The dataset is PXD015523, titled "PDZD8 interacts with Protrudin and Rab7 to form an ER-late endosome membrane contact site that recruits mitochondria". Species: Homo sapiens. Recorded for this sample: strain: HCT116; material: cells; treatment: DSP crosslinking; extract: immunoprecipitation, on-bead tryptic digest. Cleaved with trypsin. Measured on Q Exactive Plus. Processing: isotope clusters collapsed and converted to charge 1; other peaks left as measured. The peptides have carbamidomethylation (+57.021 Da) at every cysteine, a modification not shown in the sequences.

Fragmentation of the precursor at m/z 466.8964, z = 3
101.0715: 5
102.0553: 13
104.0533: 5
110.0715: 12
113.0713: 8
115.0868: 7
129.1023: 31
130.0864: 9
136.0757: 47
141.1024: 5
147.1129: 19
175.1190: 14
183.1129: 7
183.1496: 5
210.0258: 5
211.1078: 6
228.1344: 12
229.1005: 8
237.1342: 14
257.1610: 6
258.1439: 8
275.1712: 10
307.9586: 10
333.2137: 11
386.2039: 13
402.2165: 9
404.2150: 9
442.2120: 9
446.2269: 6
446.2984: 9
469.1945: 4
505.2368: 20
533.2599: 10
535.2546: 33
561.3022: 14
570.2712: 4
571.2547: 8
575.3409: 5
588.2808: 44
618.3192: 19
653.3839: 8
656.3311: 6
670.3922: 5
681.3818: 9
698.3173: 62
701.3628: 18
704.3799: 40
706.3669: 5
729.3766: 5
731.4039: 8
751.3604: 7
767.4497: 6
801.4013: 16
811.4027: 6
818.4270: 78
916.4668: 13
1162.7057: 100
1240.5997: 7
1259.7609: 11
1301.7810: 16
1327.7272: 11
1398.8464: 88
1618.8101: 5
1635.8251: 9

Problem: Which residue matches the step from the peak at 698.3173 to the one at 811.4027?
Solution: Gap of 113.0854 observed, consistent with residue mass 113.0841 for leucine or isoleucine (L/I).

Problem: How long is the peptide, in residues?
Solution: It contains 11 residues.

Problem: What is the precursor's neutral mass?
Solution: M = (m/z − 1.00728) × 3 = 1397.667 Da.

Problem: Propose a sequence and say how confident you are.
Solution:
1) KMAQELYMEQK (confident, 99%)

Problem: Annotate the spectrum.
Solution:
101.0715  imm. Q
102.0553  imm. E
104.0533  imm. M
129.1023  y1-H2O
130.0864  y1-NH3
136.0757  imm. Y
147.1129  y1
257.1610  y2-H2O
258.1439  y2-NH3
275.1712  y2
386.2039  y3-H2O
404.2150  y3
442.2120  b4-NH3
535.2546  y4
570.2712  y9(2+)
571.2547  b5-NH3
588.2808  b5
698.3173  y5
701.3628  b6
811.4027  y6

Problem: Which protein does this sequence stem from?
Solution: Eukaryotic translation initiation factor 3 subunit B (EIF3B, P55884), residues 762 to 772.